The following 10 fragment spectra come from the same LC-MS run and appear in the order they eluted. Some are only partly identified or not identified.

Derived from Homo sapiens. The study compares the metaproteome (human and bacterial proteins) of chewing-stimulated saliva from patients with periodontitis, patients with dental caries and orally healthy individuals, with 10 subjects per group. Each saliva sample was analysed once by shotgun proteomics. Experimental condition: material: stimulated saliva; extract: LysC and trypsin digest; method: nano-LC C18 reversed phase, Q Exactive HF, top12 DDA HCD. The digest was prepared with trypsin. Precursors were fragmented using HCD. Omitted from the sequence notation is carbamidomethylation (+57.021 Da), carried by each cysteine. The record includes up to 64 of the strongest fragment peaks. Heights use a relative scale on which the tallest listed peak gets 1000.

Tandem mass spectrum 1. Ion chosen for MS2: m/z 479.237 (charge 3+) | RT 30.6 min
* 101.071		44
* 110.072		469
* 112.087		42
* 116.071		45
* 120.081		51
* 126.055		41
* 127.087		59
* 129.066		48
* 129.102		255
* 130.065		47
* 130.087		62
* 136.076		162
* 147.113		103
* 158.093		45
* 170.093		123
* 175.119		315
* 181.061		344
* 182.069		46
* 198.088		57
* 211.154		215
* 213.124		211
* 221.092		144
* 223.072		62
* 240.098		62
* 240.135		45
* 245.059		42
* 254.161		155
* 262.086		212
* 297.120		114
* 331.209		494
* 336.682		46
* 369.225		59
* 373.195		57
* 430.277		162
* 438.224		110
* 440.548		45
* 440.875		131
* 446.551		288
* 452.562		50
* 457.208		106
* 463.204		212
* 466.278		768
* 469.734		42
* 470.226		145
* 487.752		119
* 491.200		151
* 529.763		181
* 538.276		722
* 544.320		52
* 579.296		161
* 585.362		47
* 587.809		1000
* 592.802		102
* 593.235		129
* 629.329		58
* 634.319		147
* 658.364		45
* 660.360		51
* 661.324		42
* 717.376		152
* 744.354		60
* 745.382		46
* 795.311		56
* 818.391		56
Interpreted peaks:
m/z 175.119: y1
m/z 331.209: y3
m/z 430.277: y4
m/z 544.320: y5
m/z 658.364: y6
m/z 818.391: y7
m/z 487.752: y8 2+
m/z 538.276: y9 2+
m/z 587.809: y10 2+
m/z 661.324: y11 2+
m/z 262.086: b2
m/z 158.093: y1-NH3
m/z 529.763: y9-NH3 2+
m/z 579.296: y10-NH3 2+
m/z 629.329: y11-CH4SO 2+
m/z 198.088: b2-CH4SO
m/z 245.059: b2-NH3
m/z 112.087: immonium R-NH3
ID: NM(ox)VTRCNNVGVR
Probability: 0.99

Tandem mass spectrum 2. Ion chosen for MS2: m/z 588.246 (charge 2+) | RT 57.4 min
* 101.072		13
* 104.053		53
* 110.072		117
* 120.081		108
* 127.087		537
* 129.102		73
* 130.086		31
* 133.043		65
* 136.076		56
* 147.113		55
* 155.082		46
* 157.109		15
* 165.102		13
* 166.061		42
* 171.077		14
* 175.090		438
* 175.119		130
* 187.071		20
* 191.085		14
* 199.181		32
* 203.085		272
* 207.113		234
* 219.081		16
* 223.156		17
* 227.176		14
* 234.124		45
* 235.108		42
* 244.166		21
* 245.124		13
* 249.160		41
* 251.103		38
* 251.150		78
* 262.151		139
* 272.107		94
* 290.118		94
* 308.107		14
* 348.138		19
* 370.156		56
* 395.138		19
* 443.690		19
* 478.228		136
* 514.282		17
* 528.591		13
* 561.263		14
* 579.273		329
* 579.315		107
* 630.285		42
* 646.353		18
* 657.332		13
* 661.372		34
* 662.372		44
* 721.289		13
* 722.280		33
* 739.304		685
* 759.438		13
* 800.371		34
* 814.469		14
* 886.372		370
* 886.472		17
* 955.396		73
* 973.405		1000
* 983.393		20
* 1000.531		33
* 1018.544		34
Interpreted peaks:
m/z 175.119: y1
m/z 262.151: y2
m/z 478.228: y4
m/z 579.273: y5
m/z 739.304: y6
m/z 370.156: y6 2+
m/z 886.372: y7
m/z 443.690: y7 2+
m/z 973.405: y8
m/z 203.085: b2
m/z 290.118: b3
m/z 157.109: y1-H2O
m/z 245.124: y2-NH3
m/z 561.263: y5-H2O
m/z 721.289: y6-H2O
m/z 722.280: y6-NH3
m/z 955.396: y8-H2O
m/z 272.107: b3-H2O
m/z 175.090: a2
m/z 191.085: internal MS-CO
m/z 207.113: internal SF-CO
m/z 219.081: internal MS
m/z 235.108: internal SF
m/z 308.107: internal FC
m/z 395.138: internal SFC
m/z 104.053: immonium M
m/z 120.081: immonium F
m/z 133.043: immonium C(cam)
ID: AMSFCTSQ(deam)SR
Probability: 0.99

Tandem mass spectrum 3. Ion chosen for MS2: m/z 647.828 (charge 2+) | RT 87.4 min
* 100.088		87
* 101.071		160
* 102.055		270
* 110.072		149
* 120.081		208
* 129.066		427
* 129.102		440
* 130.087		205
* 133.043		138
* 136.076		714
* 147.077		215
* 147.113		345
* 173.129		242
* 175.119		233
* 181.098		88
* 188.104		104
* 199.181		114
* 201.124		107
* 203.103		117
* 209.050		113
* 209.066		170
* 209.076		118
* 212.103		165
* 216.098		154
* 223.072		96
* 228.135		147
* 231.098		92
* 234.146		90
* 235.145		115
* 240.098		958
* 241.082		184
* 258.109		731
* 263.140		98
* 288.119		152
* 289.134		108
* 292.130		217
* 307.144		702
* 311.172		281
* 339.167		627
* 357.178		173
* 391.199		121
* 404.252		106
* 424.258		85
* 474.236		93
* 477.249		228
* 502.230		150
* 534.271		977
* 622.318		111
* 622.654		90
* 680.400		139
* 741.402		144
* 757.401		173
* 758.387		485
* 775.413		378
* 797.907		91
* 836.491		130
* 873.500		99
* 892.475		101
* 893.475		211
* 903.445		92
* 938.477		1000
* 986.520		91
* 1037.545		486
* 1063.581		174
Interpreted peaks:
m/z 147.113: y1
m/z 307.144: y2
m/z 477.249: y4
m/z 534.271: y5
m/z 775.413: y7
m/z 938.477: y8
m/z 1037.545: y9
m/z 258.109: b2
m/z 357.178: b3
m/z 129.102: y1-H2O
m/z 130.087: y1-NH3
m/z 289.134: y2-H2O
m/z 758.387: y7-NH3
m/z 240.098: b2-H2O
m/z 241.082: b2-NH3
m/z 339.167: b3-H2O
m/z 502.230: b4-H2O
m/z 102.055: a1
m/z 228.135: internal QV
m/z 235.145: internal VY-CO
m/z 263.140: internal VY
m/z 292.130: internal YQ
m/z 391.199: internal QVY
m/z 101.071: immonium Q
m/z 133.043: immonium C(cam)
m/z 136.076: immonium Y
ID: Q(deam)QVYQLGGICK
Probability: 0.90
Other contenders: QQ(deam)VYQLGGICK [0.10]
The peaks do not settle the modification site.

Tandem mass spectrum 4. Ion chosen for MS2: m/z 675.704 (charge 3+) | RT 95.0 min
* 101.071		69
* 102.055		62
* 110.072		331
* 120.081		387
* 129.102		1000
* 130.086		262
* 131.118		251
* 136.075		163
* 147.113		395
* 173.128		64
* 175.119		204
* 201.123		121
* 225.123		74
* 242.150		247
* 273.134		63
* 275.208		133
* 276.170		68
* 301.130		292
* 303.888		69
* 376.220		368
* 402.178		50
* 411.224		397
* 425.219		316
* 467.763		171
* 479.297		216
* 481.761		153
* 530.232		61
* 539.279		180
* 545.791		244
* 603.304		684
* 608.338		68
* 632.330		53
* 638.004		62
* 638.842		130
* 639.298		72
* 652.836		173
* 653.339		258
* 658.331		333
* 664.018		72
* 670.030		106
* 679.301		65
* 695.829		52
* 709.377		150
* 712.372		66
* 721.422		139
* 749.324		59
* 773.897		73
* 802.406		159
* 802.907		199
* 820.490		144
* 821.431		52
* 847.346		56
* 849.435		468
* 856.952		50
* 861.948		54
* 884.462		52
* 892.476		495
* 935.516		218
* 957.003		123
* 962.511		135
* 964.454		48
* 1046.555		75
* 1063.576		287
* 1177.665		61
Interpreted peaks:
m/z 147.113: y1
m/z 275.208: y2
m/z 479.297: y4
m/z 608.338: y5
m/z 721.422: y6
m/z 820.490: y7
m/z 935.516: y8
m/z 1063.576: y9
m/z 856.952: y14 2+
m/z 892.476: y15 2+
m/z 638.004: y16 3+
m/z 242.150: b2
m/z 712.372: b6
m/z 849.435: b7
m/z 425.219: b7 2+
m/z 962.511: b8
m/z 481.761: b8 2+
m/z 545.791: b9 2+
m/z 603.304: b10 2+
m/z 652.836: b11 2+
m/z 709.377: b12 2+
m/z 773.897: b13 2+
m/z 802.406: b14 2+
m/z 129.102: y1-H2O
m/z 130.086: y1-NH3
m/z 1046.555: y9-NH3
m/z 225.123: b2-NH3
m/z 821.431: a7
m/z 670.030: p-NH3 3+
m/z 276.170: internal FK
m/z 101.071: immonium Q
m/z 102.055: immonium E
m/z 110.072: immonium H
m/z 120.081: immonium F
m/z 653.339: b11 2+ isotope
m/z 802.907: b14 2+ isotope
ID: LQAERNHLQDVLEGFKK
Probability: 0.99

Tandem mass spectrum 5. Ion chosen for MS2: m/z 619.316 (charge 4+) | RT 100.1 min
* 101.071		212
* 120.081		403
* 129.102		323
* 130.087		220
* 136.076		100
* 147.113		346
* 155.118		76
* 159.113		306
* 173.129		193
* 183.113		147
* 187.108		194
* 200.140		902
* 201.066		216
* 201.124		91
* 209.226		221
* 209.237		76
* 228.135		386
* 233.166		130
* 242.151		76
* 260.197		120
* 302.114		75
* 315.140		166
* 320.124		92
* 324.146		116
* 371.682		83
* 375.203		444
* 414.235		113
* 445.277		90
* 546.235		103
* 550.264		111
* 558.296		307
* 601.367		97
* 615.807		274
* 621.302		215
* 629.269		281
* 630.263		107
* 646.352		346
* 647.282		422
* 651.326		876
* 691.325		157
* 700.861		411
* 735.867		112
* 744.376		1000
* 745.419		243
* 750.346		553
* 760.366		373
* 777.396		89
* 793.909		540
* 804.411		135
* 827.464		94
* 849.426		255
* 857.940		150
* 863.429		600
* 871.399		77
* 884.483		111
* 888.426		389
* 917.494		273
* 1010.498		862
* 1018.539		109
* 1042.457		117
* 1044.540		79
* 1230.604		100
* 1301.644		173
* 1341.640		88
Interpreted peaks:
m/z 147.113: y1
m/z 260.197: y2
m/z 445.277: y4
m/z 1044.540: y9
m/z 558.296: y10 2+
m/z 1230.604: y11
m/z 615.807: y11 2+
m/z 1301.644: y12
m/z 651.326: y12 2+
m/z 700.861: y13 2+
m/z 744.376: y14 2+
m/z 793.909: y15 2+
m/z 857.940: y16 2+
m/z 546.235: b4
m/z 647.282: b5
m/z 324.146: b5 2+
m/z 760.366: b6
m/z 888.426: b7
m/z 129.102: y1-H2O
m/z 130.087: y1-NH3
m/z 735.867: y14-NH3 2+
m/z 849.426: y16-NH3 2+
m/z 120.081: b2-H2O 2+
m/z 629.269: b5-H2O
m/z 315.140: b5-H2O 2+
m/z 371.682: b6-H2O 2+
m/z 871.399: b7-NH3
m/z 1341.640: b12-H2O
m/z 159.113: internal VS-CO
m/z 187.108: internal VS
m/z 200.140: internal QV-CO
m/z 228.135: internal QV
m/z 242.151: internal LQ
m/z 414.235: internal QVSV
m/z 101.071: immonium Q
ID: KQCQ(deam)TLQVSVADAEQRGENALK
Probability: 0.50
Other contenders: KQ(deam)CQTLQVSVADAEQRGENALK [0.45]
The peaks do not settle the modification site.

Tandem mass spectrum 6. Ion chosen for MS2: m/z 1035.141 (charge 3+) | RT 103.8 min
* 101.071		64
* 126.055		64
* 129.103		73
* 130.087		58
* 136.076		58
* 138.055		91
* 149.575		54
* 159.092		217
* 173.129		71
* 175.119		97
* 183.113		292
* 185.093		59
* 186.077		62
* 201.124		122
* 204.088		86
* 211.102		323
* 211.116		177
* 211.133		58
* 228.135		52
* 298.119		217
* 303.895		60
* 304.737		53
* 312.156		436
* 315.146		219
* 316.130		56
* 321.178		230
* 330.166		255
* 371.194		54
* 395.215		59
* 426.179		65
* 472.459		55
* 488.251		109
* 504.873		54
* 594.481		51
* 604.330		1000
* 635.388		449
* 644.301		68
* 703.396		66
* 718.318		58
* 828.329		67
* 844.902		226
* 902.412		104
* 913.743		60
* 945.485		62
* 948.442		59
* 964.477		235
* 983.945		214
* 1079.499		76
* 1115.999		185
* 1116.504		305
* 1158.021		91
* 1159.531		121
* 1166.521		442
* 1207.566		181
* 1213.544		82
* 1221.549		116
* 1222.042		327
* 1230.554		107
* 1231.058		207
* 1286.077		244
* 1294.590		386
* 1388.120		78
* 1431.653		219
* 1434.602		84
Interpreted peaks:
m/z 321.178: y3
m/z 604.330: y6
m/z 703.396: y7
m/z 964.477: y9
m/z 1079.499: y10
m/z 1207.566: y12
m/z 1294.590: y13
m/z 1431.653: y14
m/z 844.902: y17 2+
m/z 902.412: y18 2+
m/z 983.945: y19 2+
m/z 1115.999: y21 2+
m/z 1166.521: y22 2+
m/z 1230.554: y23 2+
m/z 201.124: b2
m/z 330.166: b3
m/z 644.301: b5
m/z 129.103: y1-H2O
m/z 130.087: y1-NH3
m/z 1158.021: y22-NH3 2+
m/z 1221.549: y23-H2O 2+
m/z 1222.042: y23-NH3 2+
m/z 1286.077: y24-NH3 2+
m/z 183.113: b2-H2O
m/z 312.156: b3-H2O
m/z 173.129: a2
m/z 185.093: internal PS
m/z 298.119: internal EW-H2O
m/z 315.146: internal WQ
m/z 316.130: internal EW
m/z 371.194: internal PSVS
m/z 101.071: immonium Q
m/z 136.076: immonium Y
m/z 159.092: immonium W
m/z 1116.504: y21 2+ isotope
m/z 1231.058: y23 2+ isotope
ID: VTEWQQTYTYDSGIHSGAN(deam)TCVPSVSSK
Probability: 0.99

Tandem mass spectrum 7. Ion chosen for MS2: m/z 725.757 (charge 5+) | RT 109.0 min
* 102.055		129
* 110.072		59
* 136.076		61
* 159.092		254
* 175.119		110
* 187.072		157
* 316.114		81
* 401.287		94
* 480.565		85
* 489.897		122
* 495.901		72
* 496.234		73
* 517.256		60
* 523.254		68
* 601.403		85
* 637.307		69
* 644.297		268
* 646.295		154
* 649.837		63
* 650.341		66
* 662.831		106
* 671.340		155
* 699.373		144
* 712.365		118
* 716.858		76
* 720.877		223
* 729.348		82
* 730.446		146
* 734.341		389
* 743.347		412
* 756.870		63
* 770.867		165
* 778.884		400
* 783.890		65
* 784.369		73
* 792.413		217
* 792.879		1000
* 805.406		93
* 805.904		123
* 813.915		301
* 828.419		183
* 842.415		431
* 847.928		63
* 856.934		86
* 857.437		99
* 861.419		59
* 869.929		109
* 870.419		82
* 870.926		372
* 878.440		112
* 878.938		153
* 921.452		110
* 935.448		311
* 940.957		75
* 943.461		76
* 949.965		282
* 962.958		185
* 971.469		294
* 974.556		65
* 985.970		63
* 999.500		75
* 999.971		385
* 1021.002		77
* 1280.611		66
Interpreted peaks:
m/z 175.119: y1
m/z 401.287: y3
m/z 601.403: y5
m/z 730.446: y6
m/z 974.556: y8
m/z 671.340: y11 2+
m/z 720.877: y12 2+
m/z 813.915: y13 2+
m/z 878.440: y14 2+
m/z 971.469: y16 2+
m/z 1021.002: y17 2+
m/z 517.256: b4
m/z 646.295: b5
m/z 644.297: b11 2+
m/z 743.347: b13 2+
m/z 495.901: b13 3+
m/z 792.879: b14 2+
m/z 842.415: b15 2+
m/z 870.926: b16 2+
m/z 935.448: b17 2+
m/z 999.971: b18 2+
m/z 662.831: y11-NH3 2+
m/z 712.365: y12-NH3 2+
m/z 805.406: y13-NH3 2+
m/z 869.929: y14-NH3 2+
m/z 962.958: y16-NH3 2+
m/z 734.341: b13-H2O 2+
m/z 784.369: b14-NH3 2+
m/z 187.072: internal EG
m/z 316.114: internal GEE
m/z 102.055: immonium E
m/z 110.072: immonium H
m/z 159.092: immonium W
m/z 496.234: b13 3+ isotope
m/z 805.904: y13-NH3 2+ isotope
m/z 878.938: y14 2+ isotope
ID: RCVTEGQGDRQPTVVGEEWVDDHSR(cit)ETVILR
Probability: 0.99

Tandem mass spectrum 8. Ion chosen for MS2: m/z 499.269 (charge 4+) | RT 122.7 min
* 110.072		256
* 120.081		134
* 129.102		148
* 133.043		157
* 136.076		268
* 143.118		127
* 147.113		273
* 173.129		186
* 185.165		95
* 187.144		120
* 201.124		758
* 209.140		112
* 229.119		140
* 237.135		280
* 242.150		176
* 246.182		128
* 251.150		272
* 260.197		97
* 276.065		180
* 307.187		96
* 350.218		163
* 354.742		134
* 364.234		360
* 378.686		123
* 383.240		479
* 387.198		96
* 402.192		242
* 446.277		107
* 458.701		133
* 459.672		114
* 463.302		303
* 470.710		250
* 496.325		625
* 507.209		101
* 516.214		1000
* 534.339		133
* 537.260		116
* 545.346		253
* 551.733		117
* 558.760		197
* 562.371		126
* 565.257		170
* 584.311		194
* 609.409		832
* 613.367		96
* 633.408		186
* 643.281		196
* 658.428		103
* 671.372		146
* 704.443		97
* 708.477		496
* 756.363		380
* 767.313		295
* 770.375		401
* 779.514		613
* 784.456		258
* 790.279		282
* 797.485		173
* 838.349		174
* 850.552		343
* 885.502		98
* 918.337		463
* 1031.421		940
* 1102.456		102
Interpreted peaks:
m/z 147.113: y1
m/z 246.182: y2
m/z 383.240: y3
m/z 496.325: y4
m/z 609.409: y5
m/z 708.477: y6
m/z 354.742: y6 2+
m/z 779.514: y7
m/z 850.552: y8
m/z 242.150: b2
m/z 584.311: b5
m/z 756.363: b7
m/z 378.686: b7 2+
m/z 458.701: b8 2+
m/z 1031.421: b9
m/z 516.214: b9 2+
m/z 129.102: y1-H2O
m/z 507.209: b9-H2O 2+
m/z 201.124: internal DL-CO
m/z 209.140: internal HV-CO
m/z 229.119: internal DL
m/z 237.135: internal HV
m/z 251.150: internal LH
m/z 276.065: internal DC
m/z 350.218: internal LHV
m/z 364.234: internal ILH
m/z 463.302: internal VILH
m/z 110.072: immonium H
m/z 133.043: immonium C(cam)
ID: IQRADGDCDLAAVILHVK
Probability: 0.99
Another precursor seems to contribute: RMNYSDAIVWLK (3+, m/z 499.26): y2 260.197, b3 402.192, y3 446.277, y4 545.346, b4 565.257, y5 658.428, b6 767.313, b7 838.349

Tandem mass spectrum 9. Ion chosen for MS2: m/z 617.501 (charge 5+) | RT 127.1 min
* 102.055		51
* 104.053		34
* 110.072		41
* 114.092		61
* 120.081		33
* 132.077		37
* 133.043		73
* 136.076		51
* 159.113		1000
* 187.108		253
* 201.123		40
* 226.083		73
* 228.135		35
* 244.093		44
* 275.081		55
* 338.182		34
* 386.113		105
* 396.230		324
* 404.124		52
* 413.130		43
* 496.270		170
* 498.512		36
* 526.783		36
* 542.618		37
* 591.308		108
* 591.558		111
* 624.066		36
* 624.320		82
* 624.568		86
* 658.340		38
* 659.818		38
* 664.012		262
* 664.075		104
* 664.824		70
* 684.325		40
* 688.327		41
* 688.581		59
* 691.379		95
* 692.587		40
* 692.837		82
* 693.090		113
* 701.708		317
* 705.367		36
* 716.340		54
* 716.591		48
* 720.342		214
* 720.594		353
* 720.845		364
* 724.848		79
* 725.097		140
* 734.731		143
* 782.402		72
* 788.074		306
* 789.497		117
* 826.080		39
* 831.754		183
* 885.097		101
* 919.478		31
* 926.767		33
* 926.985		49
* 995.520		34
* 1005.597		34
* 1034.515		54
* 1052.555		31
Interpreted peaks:
m/z 338.182: y2
m/z 396.230: y6 2+
m/z 496.270: y8 2+
m/z 542.618: y13 3+
m/z 926.985: y15 2+
m/z 995.520: y16 2+
m/z 664.012: y16 3+
m/z 701.708: y17 3+
m/z 734.731: y18 3+
m/z 788.074: y19 3+
m/z 831.754: y20 3+
m/z 885.097: y21 3+
m/z 187.108: b2
m/z 159.113: a2
m/z 201.123: internal LS
m/z 226.083: internal EN-H2O
m/z 228.135: internal NL
m/z 244.093: internal EN
m/z 275.081: internal NC
m/z 386.113: internal ENC-H2O
m/z 404.124: internal ENC
m/z 102.055: immonium E
m/z 104.053: immonium M
m/z 110.072: immonium H
m/z 133.043: immonium C(cam)
m/z 136.076: immonium Y
ID: SVENCMCVLHNLSYRLDAEVPTRYR picked at isotope +1
Probability: 0.90

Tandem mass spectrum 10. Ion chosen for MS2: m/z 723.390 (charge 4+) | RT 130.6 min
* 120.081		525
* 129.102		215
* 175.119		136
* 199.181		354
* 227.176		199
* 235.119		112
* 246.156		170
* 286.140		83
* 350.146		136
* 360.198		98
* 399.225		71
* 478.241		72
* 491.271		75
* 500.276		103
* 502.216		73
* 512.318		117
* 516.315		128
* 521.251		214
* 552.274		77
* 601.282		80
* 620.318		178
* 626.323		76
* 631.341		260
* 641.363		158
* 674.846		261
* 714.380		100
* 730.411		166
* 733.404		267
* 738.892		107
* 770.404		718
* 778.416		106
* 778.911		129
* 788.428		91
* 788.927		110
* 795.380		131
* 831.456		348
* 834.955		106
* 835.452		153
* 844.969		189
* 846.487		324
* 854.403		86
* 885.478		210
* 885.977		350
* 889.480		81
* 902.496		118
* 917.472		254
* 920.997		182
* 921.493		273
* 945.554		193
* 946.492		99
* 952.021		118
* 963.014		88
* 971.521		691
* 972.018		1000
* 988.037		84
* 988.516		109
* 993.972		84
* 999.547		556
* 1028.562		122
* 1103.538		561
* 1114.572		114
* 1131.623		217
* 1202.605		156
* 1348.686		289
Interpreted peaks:
m/z 175.119: y1
m/z 516.315: y4
m/z 631.341: y5
m/z 730.411: y6
m/z 831.456: y7
m/z 902.496: y8
m/z 999.547: y9
m/z 500.276: y9 2+
m/z 1114.572: y10
m/z 626.323: y11 2+
m/z 1348.686: y12
m/z 674.846: y12 2+
m/z 738.892: y13 2+
m/z 788.428: y14 2+
m/z 844.969: y15 2+
m/z 952.021: y17 2+
m/z 512.318: b4
m/z 641.363: b5
m/z 770.404: b6
m/z 917.472: b7
m/z 988.516: b8
m/z 1103.538: b9
m/z 552.274: b9 2+
m/z 1202.605: b10
m/z 946.492: b16 2+
m/z 491.271: y9-H2O 2+
m/z 889.480: a7
m/z 199.181: internal LL-CO
m/z 227.176: internal LL
m/z 235.119: internal PH
m/z 286.140: internal ADV
m/z 350.146: internal PHD
m/z 399.225: internal ADVI
m/z 478.241: internal KPHD
m/z 120.081: immonium F
m/z 788.927: y14 2+ isotope
ID: RLLEQ(deam)EFADVIVKPHDPATVDEVLR
Probability: 0.99